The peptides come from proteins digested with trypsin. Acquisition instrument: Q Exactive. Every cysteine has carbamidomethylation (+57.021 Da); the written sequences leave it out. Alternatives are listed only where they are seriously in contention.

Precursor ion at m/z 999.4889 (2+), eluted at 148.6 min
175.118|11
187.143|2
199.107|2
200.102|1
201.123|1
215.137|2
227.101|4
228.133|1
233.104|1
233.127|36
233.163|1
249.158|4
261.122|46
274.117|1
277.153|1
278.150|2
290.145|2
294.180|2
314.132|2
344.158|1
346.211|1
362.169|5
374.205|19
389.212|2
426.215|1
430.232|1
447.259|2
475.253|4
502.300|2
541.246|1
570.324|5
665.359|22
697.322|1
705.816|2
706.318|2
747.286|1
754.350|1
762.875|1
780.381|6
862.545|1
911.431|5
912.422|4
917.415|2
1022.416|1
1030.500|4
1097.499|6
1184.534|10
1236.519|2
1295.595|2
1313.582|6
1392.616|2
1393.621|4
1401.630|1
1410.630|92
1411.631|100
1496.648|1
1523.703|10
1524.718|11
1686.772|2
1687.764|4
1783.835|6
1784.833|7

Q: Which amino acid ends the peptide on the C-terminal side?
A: R, arginine.

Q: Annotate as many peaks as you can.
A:
175.118,y1
187.143,a2
199.107,int TP
215.137,b2
227.101,int PE
233.127,int PY-CO
249.158,int YL-CO
261.122,int PY
274.117,int SW
277.153,int YL
290.145,y2
294.180,b3-H2O
314.132,int PES
344.158,int TPY-H2O
362.169,int TPY
374.205,int PYL
389.212,y3
447.259,a4
475.253,b4
502.300,y4
570.324,b5-H2O
665.359,y5
705.816,y11^2
706.318,y11^2 isotope
780.381,y6
911.431,y7
1097.499,y8
1184.534,y9
1313.582,y10
1392.616,y11-H2O
1393.621,y11-NH3
1410.630,y11
1411.631,y11 isotope
1496.648,b12
1523.703,y12
1524.718,y12 isotope
1686.772,y13
1783.835,y14
1784.833,y14 isotope

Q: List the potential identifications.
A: {"LTPYLPESWMDYLVDR": "almost certain"}

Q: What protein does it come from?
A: E1.1.1.30 (MEDL_7977, A0A8S3QE46), residues 295 to 310.